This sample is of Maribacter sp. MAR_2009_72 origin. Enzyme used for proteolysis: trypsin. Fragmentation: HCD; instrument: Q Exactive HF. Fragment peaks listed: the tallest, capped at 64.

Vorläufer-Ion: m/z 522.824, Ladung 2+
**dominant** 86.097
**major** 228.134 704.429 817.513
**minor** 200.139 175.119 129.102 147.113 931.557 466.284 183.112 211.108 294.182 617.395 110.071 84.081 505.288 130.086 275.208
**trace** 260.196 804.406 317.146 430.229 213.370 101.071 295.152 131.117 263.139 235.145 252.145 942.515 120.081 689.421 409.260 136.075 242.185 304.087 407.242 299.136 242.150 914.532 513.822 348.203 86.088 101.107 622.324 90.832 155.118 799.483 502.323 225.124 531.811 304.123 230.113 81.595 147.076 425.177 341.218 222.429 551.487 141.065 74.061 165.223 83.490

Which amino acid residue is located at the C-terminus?
Lysine, K.

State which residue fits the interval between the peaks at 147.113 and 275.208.
The difference is 128.095, which corresponds to lysine (K), residue mass 128.095.

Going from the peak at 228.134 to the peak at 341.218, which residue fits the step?
A residue mass of 113.084, that of leucine or isoleucine (L/I), matches the observed gap of 113.084.

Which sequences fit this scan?
INISTQLKK
Certainty: secure, 99%

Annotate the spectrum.
74.061 is immonium T; 84.081 is immonium K-NH3; 86.097 is immonium L/I; 101.071 is immonium Q; 101.107 is immonium K; 129.102 is y1-H2O; 130.086 is y1-NH3; 147.113 is y1; 200.139 is a2; 211.108 is b2-NH3; 228.134 is b2; 230.113 is internal TQ; 242.150 is internal QL; 242.185 is internal LK; 275.208 is y2; 299.136 is internal STQ-H2O; 317.146 is internal STQ; 341.218 is b3; 409.260 is y7(2+); 430.229 is internal ISTQ; 466.284 is y8(2+); 513.822 is precursor-H2O(2+); 617.395 is y5; 704.429 is y6; 817.513 is y7; 914.532 is y8-NH3; 931.557 is y8

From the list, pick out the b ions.
b2 and b3.

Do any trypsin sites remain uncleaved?
Yes, 1; the enzyme did not cut after K8.